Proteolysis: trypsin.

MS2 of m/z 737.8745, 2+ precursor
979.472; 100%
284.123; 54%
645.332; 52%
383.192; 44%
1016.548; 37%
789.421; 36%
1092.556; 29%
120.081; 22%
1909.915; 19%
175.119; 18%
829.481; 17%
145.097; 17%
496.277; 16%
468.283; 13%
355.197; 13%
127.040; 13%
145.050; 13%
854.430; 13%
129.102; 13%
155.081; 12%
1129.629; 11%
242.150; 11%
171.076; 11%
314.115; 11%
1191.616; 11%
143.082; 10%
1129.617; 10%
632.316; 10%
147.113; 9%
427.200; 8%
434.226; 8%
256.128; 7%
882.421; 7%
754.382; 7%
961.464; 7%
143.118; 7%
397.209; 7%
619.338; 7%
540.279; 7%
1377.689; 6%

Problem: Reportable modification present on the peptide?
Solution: Negative.

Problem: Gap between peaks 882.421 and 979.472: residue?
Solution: Peak-to-peak difference 97.051; matches proline (P), residue mass 97.053.

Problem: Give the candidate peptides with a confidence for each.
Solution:
1. PGEVLPTAFEASEK | very high, 99%

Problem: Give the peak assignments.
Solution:
120.081 → imm(F)
129.102 → y1-18
147.113 → y1
155.081 → b2
256.128 → a3
284.123 → b3
355.197 → a4
383.192 → b4
434.226 → y4
468.283 → a5
496.277 → b5
882.421 → y8
961.464 → y9-18
979.472 → y9
1092.556 → y10
1191.616 → y11
1377.689 → y13

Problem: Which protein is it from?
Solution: Tubulointerstitial nephritis antigen-like (TINAGL1, Q9GZM7), residues 199 to 212.